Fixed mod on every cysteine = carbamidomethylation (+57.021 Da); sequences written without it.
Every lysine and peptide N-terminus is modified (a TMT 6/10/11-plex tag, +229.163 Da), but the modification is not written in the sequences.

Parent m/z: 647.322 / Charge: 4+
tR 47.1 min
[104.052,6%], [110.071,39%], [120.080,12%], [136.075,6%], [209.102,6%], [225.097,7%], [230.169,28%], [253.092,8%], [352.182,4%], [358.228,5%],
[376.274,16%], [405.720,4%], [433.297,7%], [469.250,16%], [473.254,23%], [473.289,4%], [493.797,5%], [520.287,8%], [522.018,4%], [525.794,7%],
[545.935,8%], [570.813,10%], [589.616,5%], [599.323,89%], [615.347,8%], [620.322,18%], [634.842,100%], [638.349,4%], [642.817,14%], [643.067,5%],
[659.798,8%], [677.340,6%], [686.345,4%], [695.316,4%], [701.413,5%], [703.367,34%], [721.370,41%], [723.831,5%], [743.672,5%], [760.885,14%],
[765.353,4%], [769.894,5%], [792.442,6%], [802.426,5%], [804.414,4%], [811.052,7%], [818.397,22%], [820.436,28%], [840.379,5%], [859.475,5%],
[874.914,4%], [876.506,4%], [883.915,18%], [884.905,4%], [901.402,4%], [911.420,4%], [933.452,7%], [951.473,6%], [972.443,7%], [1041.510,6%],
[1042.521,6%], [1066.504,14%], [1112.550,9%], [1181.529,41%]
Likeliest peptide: QDFTVMDDHAGTYGTGERK (0.99)
Bonds covered: 14 of 18
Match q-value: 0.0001
Protein's organism: Felis catus
Precursor neutral mass: 2585.259 Da
Order taken from the database: G14-R18
Assignments: 376.274: y1; 876.506: y6; 520.287: y7^2; 570.813: y8^2; 599.323: y9^2; 634.842: y10^2; 703.367: y11^2; 469.250: y11^3; 760.885: y12^2; 818.397: y13^2; 545.935: y13^3; 883.915: y14^2; 589.616: y14^3; 933.452: y15^2; 358.228: b1; 473.254: b2; 620.322: b3; 721.370: b4; 820.436: b5; 951.473: b6; 1066.504: b7; 1181.529: b8; 659.798: b9^2; 695.316: b10^2; 723.831: b11^2; 701.413: y4-NH3; 859.475: y6-NH3; 874.914: y14-H2O^2; 802.426: b5-H2O; 765.353: b12-H2O^2; 792.442: a5; 642.817: precursor-H2O^4; 643.067: precursor-NH3^4; 209.102: HA internal; 225.097: DH-CO internal; 253.092: DH internal; 104.052: immonium M; 110.071: immonium H; 120.080: immonium F; 136.075: immonium Y; 230.169: tag ion

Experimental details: Organism(s): Felis catus. Experimental condition: material: kidney cortex. Enzymatic digestion was performed using trypsin. Note that the instrument was Orbitrap Fusion Lumos.